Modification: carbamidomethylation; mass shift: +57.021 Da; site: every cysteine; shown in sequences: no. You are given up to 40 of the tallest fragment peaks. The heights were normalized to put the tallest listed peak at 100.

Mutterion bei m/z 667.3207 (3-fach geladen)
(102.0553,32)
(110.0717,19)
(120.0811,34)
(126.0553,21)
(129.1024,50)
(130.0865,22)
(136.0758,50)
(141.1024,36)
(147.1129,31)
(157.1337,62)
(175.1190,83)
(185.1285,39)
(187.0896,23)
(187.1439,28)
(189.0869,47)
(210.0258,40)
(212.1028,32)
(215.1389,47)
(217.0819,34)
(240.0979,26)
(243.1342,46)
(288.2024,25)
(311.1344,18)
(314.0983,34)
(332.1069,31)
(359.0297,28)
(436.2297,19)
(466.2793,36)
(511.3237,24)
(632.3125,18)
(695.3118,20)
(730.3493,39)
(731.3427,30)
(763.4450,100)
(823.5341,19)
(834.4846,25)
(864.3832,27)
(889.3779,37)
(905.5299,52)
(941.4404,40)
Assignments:
| m/z | ion |
|---|---|
| 175.1190 | y1 |
| 864.3832 | y7 |
| 185.1285 | b2 |
| 731.3427 | y6-H2O |
| 157.1337 | a2 |
| 102.0553 | immonium E |
| 110.0717 | immonium H |
Possible identities:
1) ALEQALASTNHDACITER, 60%
2) none of these, 40%
Neutral mass: 1998.940 Da

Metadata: In terms of species, the sample is from Phaeodactylum tricornutum. Digested with trypsin. Setup: Q Exactive HF, HCD.